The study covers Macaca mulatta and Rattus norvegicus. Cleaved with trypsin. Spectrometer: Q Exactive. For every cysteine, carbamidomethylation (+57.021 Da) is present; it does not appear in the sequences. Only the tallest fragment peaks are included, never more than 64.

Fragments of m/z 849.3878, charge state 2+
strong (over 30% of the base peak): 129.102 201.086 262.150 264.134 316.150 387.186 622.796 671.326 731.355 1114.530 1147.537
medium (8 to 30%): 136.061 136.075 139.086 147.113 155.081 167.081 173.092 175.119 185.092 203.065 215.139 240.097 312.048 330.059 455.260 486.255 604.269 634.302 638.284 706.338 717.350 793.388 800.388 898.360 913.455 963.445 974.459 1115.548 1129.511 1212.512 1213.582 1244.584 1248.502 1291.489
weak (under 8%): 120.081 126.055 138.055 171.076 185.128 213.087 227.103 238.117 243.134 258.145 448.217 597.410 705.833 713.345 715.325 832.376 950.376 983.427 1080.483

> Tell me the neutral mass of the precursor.
1696.761 Da = 2 × (m/z − 1.00728).

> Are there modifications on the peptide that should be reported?
Yes, namely phosphorylation on S9.

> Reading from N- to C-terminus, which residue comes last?
K = lysine.

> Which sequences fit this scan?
{"SDLAVSNIS[Phospho]PPSTDSK": "99%"}

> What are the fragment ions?
147.113 → y1
634.302 → y6
731.355 → y7
898.360 → y8
1212.512 → y11
203.065 → b2
316.150 → b3
387.186 → b4
486.255 → b5
129.102 → y1-H2O
713.345 → y7-H2O
913.455 → y9-H3PO4
1114.530 → y11-H3PO4
950.376 → b9-NH3
800.388 → parent-H3PO4++
258.145 → internal-AVS

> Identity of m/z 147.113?
The ion y1 gives the peak at m/z 147.113; it corresponds to the last residue (K), charge 1+.

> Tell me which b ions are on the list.
b2, b3, b4 and b5.

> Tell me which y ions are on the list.
y1, y6, y7, y8 and y11.